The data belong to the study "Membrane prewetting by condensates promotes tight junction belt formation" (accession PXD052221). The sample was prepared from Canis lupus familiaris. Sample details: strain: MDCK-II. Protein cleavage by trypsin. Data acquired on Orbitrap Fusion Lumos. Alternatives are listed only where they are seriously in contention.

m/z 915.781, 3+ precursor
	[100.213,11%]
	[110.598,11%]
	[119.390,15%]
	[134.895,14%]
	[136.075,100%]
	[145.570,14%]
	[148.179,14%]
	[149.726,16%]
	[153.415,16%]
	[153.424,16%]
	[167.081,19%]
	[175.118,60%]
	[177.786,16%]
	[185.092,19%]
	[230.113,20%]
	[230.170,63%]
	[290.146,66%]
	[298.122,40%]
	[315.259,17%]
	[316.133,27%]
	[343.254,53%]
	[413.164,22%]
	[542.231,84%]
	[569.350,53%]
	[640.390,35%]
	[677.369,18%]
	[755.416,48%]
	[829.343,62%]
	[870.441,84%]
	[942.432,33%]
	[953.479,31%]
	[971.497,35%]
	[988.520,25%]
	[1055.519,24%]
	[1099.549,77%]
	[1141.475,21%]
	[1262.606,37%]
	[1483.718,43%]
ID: (tmt)-LPEADDTQYPSMLLLTADHDDR
Match confidence: secure
Elemental formula: C115[13C]4H186N29[15N]O42S | Explained intensity: 85% | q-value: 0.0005 | Observed mass: 2744.321 Da
Fragment ions: 136.075: Y immonium; 167.081: int PS-18; 175.118: y1; 185.092: int PS; 230.113: int TQ; 230.170: intact tag; 290.146: y2; 298.122: int PSM-18; 315.259: a1; 316.133: int PSM; 343.254: b1; 413.164: int PEAD; 542.231: y4; 569.350: b3; 640.390: b4; 755.416: b5; 829.343: y7; 870.441: b6; 942.432: y8; 953.479: b7-18; 971.497: b7; 1055.519: y9; 1099.549: b8; 1262.606: b9; 1483.718: y13